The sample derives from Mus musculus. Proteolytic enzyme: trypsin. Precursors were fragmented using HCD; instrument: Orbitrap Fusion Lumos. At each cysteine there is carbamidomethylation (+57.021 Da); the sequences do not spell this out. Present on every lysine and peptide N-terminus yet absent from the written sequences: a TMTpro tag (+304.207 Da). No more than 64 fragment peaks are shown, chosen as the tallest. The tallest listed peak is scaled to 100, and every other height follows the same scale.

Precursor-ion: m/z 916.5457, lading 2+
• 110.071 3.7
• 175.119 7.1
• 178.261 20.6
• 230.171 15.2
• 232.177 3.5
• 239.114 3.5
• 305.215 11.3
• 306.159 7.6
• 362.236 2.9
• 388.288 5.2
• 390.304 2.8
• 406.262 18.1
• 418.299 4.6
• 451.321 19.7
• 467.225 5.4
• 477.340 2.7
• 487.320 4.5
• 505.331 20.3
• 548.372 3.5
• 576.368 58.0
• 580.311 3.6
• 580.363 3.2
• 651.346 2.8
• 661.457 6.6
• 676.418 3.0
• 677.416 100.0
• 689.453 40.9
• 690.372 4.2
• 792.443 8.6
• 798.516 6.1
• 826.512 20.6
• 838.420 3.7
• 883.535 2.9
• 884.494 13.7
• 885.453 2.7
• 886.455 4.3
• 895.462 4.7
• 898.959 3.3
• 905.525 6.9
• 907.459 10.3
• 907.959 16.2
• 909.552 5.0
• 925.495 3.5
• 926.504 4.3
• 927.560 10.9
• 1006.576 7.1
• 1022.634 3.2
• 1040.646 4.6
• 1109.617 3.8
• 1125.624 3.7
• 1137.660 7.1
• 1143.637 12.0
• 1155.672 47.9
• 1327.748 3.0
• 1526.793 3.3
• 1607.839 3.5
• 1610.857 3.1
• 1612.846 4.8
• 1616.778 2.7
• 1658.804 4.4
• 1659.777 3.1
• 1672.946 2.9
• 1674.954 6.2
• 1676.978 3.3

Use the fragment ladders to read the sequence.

Given a precursor m/z of 916.5457 and a charge of 2+, the neutral mass equals 1831.077 Da.

Series: y; read from: C-terminus; start: water plus a proton (19.018):
y1 451.321: +432.303 = K(+304.21)
y2 580.363: +129.042 = E
y3 677.416: +97.053 = P
y4 792.443: +115.027 = D
y5 905.525: +113.082 = L/I
y6 1006.576: +101.051 = T
y7 1143.637: +137.061 = H
y9 1327.748: +184.111 = a gap that fits A + L/I (order open)
Last y -> MH+ (whole peptide): 504.34 = a gap that fits L/I + S, or T + V, after taking off the terminal +304.21 (order open)

b ions: N-terminus first, starting mass one proton (1.007):
b1 406.262: +405.255 = T with the terminal +304.21
b2 505.331: +99.069 = V
b3 576.368: +71.037 = A
b4 689.453: +113.085 = L/I
b5 826.512: +137.059 = H
b6 927.560: +101.048 = T
b7 1040.646: +113.086 = L/I
b8 1155.672: +115.026 = D
Remaining mass between the last b ion and MH+ - H2O: 658.40 = a gap of unknown composition

TVAIHTLDPEK is the matched peptide, and its calculated mass is 1831.070 Da. Telling L from I takes more than these masses.

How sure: confident
Assigned peaks:
110.071 immonium H
239.114 internal HT
305.215 intact tag
406.262 b1
451.321 y1
467.225 internal HTLD
477.340 a2
487.320 b2-H2O
505.331 b2
548.372 a3
576.368 b3
580.363 y2
661.457 a4
677.416 y3
689.453 b4
792.443 y4
798.516 a5
826.512 b5
905.525 y5
909.552 b6-H2O
927.560 b6
1006.576 y6
1022.634 b7-H2O
1040.646 b7
1125.624 y7-H2O
1137.660 b8-H2O
1143.637 y7
1155.672 b8
1327.748 y9